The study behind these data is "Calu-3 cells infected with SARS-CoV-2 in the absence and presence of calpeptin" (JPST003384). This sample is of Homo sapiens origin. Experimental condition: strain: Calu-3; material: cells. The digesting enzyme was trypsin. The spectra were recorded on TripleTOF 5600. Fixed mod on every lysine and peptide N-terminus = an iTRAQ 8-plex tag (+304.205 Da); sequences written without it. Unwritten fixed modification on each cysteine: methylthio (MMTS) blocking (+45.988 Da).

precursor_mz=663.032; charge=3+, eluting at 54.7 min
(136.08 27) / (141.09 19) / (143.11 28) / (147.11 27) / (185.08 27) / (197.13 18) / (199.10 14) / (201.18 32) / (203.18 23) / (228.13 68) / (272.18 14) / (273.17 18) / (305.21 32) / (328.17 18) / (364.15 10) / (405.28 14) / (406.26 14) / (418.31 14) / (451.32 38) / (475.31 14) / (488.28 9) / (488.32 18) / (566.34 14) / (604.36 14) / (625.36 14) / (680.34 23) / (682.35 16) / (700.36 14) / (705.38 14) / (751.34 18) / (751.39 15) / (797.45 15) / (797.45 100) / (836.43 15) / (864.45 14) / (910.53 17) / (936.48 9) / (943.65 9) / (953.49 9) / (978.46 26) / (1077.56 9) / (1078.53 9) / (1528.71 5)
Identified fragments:
488.32: y(4)
797.45: y(7)
910.53: y(8)
680.34: b(3)
864.45: b(5)
1077.56: b(7)
305.21: tag ion
Sequence: DMEALNVLPPDVLTR
Chance of being right: 0.90
Could also be: none in contention
Modified residues: only the fixed ones; Molecular formula: C80[13C]7H147N22[15N]O27S; Explained intensity: 24%; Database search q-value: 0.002; Precursor neutral mass: 1986.074 Da; Residues the ladder does not order: D1-E3, A4-L5, N6-V7, P9-D11, V12-R15